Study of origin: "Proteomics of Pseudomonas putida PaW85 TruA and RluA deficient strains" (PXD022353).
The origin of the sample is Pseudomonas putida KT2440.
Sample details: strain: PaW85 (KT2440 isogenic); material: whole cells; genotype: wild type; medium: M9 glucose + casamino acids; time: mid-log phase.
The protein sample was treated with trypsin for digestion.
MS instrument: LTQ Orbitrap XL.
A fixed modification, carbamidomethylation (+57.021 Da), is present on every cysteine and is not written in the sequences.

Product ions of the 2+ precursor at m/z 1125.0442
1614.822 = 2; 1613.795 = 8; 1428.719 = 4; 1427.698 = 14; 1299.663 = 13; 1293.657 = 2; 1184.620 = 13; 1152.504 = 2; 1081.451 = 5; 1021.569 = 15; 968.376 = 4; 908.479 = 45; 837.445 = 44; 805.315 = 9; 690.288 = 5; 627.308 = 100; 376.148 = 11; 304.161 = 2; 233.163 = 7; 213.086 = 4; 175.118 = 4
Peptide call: LFPDYWQDYIAPIPPEER, confident
Mods: none | Calculated monoisotopic mass: 2248.0841 Da | Share of listed intensity explained: 94% | Bonds covered: 10 of 17 | From protein: Proline iminopeptidase (pip, Q88D01) | Species: Pseudomonas putida | Observed mass: 2248.074 Da | Residues whose order the peaks leave open: L1-Y5, P12-I13, P14-E16
Peak annotations: 175.118 = y1, 213.086 = internal PD, 233.163 = a2, 304.161 = y2, 376.148 = internal PDY, 627.308 = y5, 690.288 = internal PDYWQ, 805.315 = internal PDYWQD, 837.445 = y7, 908.479 = y8, 1021.569 = y9, 1184.620 = y10, 1299.663 = y11, 1427.698 = y12, 1613.795 = y13